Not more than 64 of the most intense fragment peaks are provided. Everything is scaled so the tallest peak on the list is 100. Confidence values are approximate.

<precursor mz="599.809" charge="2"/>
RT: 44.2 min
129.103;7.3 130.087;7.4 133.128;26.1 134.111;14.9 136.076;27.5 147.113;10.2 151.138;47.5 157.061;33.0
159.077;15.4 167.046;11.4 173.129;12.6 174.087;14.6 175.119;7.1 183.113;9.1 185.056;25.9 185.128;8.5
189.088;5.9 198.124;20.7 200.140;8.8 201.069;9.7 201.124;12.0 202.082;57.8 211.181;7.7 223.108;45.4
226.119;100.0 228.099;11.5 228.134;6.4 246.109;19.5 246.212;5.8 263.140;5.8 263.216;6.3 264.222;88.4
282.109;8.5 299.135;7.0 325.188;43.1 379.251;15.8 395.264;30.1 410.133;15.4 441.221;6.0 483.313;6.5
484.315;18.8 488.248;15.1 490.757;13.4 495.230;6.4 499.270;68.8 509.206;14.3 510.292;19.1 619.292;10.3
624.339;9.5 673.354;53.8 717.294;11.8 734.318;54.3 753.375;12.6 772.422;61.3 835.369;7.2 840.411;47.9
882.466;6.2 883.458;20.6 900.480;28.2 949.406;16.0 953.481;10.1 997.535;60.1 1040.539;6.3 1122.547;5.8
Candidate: SNPQVYMDIK(+4)
How sure: 0.99
Intensity explained: 68%
Protein match: Peptidyl-prolyl cis-trans isomerase E (PPIE, Q9UNP9)
Protein positions: 138-147
Stretches of unproven order: S1-N2
Explained peaks:
  151.138 y_1
  264.222 y_2
  379.251 y_3
  510.292 y_4
  673.354 y_5
  772.422 y_6
  900.480 y_7
  997.535 y_8
  499.270 y_8²⁺
  202.082 b_2
  299.135 b_3
  133.128 y_1-H2O
  134.111 y_1-NH3
  246.212 y_2-H2O
  882.466 y_7-H2O
  883.458 y_7-NH3
  490.757 y_8-NH3²⁺
  185.056 b_2-NH3
  282.109 b_3-NH3
  174.087 a_2
  198.124 int(PQ-CO)
  200.140 int(QV-CO)
  226.119 int(PQ)
  228.134 int(QV)
  263.140 int(VY)
  325.188 int(PQV)
  488.248 int(PQVY)
  509.206 int(VYMD)
  619.292 int(PQVYM)
  734.318 int(PQVYMD)
  136.076 imm Y

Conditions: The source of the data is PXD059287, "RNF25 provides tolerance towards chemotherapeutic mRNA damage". Source species: Homo sapiens. Recorded for this sample: strain: HAP1; material: cells; dose: 5 µM; time: 4 hours; extract: diGly (ubiquitin remnant) peptide enrichment. Peptides were generated by digestion with trypsin. Fragmentation by HCD; spectra measured on Q Exactive Plus.